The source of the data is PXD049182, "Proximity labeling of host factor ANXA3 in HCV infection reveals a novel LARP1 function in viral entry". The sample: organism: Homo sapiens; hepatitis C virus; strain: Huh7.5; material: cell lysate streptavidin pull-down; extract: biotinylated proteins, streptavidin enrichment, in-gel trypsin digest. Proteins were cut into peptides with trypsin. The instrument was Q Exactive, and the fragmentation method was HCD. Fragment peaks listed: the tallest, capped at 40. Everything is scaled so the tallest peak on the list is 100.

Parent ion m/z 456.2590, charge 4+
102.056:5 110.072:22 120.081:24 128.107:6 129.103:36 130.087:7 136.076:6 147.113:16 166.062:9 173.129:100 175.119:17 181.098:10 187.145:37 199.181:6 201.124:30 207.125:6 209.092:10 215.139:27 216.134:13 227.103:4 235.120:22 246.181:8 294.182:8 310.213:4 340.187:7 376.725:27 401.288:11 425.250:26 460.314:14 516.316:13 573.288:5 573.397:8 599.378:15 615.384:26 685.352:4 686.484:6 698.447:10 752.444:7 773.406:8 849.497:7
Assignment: SLSLSKLEDPHVDIIR
Confidence: strong
Calculated monoisotopic mass: 1820.9996 Da
Precursor mass error: +4.0 ppm
Bonds covered: 7 of 15
Observed mass: 1821.007 Da
Labelled peaks: 175.119 = y1, 401.288 = y3, 516.316 = y4, 615.384 = y5, 752.444 = y6, 376.725 = y6++, 849.497 = y7, 425.250 = y7++, 201.124 = b2, 173.129 = a2, 207.125 = internal PH-CO, 216.134 = internal SK, 235.120 = internal PH, 102.056 = Imm-E, 110.072 = Imm-H